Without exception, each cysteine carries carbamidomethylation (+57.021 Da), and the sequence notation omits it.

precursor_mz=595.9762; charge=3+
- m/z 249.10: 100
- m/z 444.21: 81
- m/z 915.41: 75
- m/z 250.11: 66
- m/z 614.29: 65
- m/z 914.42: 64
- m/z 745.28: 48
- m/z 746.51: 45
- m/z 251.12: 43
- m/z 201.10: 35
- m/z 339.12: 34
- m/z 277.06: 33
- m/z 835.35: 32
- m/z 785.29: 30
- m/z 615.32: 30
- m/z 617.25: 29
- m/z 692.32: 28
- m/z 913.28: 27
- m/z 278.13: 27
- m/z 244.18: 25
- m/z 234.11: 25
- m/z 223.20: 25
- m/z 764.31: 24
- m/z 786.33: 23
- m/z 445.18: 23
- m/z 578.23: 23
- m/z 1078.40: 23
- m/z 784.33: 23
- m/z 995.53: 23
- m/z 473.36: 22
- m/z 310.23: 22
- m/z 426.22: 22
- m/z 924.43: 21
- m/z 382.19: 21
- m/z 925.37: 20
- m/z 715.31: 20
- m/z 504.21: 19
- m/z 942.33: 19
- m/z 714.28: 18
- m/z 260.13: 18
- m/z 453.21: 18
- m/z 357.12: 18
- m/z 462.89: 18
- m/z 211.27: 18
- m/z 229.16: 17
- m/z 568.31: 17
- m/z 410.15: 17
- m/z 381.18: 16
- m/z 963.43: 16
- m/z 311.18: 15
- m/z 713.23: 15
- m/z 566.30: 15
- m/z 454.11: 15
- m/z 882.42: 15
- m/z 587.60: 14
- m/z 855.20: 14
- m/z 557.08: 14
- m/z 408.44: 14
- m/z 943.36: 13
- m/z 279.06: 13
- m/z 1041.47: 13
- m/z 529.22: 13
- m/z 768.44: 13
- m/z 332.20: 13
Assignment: KIDGDYYSVMGLPISK
Match probability: 0.50
Other candidates: KIDGDYYSVMGIPISK 0.50
Precursor neutral mass: 1784.907 Da
Assignments for the first candidate:
- 234.11: y2+
- 444.21: y4+
- 614.29: y6+
- 745.28: y7+
- 715.31: y13++
- 357.12: b3+
- 529.22: b5+
- 692.32: b6+
- 942.33: b8+
- 1041.47: b9+
- 426.22: y4-H2O+
- 339.12: b3-H2O+
- 445.18: y4+ isotope
- 943.36: b8+ isotope

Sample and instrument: The material is from Bacillus subtilis subsp. subtilis NCIB 3610 = ATCC 6051 = DSM 10. Sample details: strain: NCIB 3610; material: pellicle biofilm cells; time: 28 h. Digest: trypsin. Fragmentation: HCD. Fragments were measured at unit resolution, so match them within 0.5 m/z.